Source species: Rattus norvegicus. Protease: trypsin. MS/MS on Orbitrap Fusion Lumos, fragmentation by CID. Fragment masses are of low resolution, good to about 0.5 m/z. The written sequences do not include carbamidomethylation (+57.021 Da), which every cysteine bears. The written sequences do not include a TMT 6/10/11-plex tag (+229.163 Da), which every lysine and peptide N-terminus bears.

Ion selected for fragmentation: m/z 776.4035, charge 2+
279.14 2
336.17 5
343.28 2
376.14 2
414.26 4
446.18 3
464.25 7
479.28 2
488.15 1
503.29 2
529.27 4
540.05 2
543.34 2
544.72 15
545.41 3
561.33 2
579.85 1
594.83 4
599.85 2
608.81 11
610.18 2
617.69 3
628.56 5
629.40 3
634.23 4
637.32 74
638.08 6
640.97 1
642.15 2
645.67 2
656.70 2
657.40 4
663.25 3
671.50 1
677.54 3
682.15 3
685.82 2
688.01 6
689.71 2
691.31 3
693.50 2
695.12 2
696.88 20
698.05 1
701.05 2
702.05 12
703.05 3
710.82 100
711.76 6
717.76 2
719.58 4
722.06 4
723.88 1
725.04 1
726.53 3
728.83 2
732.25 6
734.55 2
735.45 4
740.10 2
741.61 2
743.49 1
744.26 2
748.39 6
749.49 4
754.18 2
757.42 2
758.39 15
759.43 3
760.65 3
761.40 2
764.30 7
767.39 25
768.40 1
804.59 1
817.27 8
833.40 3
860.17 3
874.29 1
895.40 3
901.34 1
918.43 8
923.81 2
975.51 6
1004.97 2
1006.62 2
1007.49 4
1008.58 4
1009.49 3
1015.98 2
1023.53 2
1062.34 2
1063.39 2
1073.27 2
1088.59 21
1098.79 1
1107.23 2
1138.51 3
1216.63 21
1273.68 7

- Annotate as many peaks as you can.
    279.14 y2 +FL
  336.17 y3 +G
  464.25 y4 +Q
  735.45 y7 +TGL
  895.40 y8 +C
  1138.51 y10 +DQ
  414.26 b2 +LA
  529.27 b3 +D
  657.40 b4 +Q
  918.43 b6 +CT
  975.51 b7 +G
  1088.59 b8 +L
  1216.63 b9 +Q
  1273.68 b10 +G
  767.39 parent-H2O^2+

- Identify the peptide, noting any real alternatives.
  LADQCTGLQGFL - 99%

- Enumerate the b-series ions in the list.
  b2, b3, b4, b6, b7, b8, b9 and b10.

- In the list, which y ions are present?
  y2, y3, y4, y7, y8 and y10.

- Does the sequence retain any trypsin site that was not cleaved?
  None.